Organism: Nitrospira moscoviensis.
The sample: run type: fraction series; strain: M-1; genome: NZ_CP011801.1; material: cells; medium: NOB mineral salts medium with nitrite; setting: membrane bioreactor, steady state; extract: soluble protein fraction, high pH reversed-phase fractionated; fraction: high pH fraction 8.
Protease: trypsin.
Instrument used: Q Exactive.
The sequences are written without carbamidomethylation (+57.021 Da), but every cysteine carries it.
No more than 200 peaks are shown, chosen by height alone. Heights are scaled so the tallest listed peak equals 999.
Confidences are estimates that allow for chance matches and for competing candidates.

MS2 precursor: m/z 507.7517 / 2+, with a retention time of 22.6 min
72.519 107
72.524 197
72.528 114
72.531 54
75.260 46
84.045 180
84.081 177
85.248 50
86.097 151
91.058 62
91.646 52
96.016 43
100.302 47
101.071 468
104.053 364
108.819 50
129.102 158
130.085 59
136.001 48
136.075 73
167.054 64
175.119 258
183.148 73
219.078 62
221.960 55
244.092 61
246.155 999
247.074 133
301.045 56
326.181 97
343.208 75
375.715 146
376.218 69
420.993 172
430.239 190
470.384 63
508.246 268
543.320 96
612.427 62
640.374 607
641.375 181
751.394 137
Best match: MDQPISPAR [0.99]
Mods: none | Calculated mass: 1013.4964 Da | Mass error: -7.5 ppm | Share of listed intensity explained: 64% | Backbone bonds with an ion: 7 of 8 | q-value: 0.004 | Source protein: Uncharacterized protein (NITMOv2_0005, A0A0K2G6I1) | Organism: Nitrospira moscoviensis | Neutral mass: 1013.489 Da | Order not shown by the fragments: M1-D2
Annotated peaks: 84.045 immonium Q-NH3; 86.097 immonium L/I; 101.071 immonium Q; 104.053 immonium M; 175.119 y1; 219.078 a2; 244.092 DQ internal; 246.155 y2; 247.074 b2; 326.181 y3-NH3; 343.208 y3; 375.715 y7-H2O++; 376.218 y7-H2O++ 13C; 430.239 y4; 543.320 y5; 640.374 y6; 641.375 y6 13C